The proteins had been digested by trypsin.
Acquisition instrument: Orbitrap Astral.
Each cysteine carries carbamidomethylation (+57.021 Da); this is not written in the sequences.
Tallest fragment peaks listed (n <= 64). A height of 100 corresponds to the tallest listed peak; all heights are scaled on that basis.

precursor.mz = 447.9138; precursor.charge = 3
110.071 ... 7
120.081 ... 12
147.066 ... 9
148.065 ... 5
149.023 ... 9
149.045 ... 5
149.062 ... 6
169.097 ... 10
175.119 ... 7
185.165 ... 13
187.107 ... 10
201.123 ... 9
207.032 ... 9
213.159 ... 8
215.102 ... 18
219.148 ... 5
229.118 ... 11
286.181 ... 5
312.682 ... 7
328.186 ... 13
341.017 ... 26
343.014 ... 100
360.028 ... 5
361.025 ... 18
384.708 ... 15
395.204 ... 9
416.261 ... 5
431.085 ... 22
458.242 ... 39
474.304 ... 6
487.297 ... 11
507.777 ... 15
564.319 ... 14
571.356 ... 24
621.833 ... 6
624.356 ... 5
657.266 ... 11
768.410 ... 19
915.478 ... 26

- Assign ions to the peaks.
  y1+: 175.119
y3+: 416.261
y4+: 487.297
y5+: 624.356
y5++: 312.682
y7+: 768.410
y7++: 384.708
y8+: 915.478
y8++: 458.242
y9++: 507.777
y10++: 564.319
y11++: 621.833
b2+: 215.102
b3+: 328.186
a2+: 187.107
int LV-CO: 185.165
int DL-CO: 201.123
int LV: 213.159
int DL: 229.118
imm. H: 110.071
imm. F: 120.081

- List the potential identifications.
  VDLVFGSHAQLR
Est. probability: 0.99
Close rivals: none found

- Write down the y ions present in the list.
  y1, y3, y4, y5, y7, y8, y9, y10 and y11.

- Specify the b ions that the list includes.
  b2 and b3.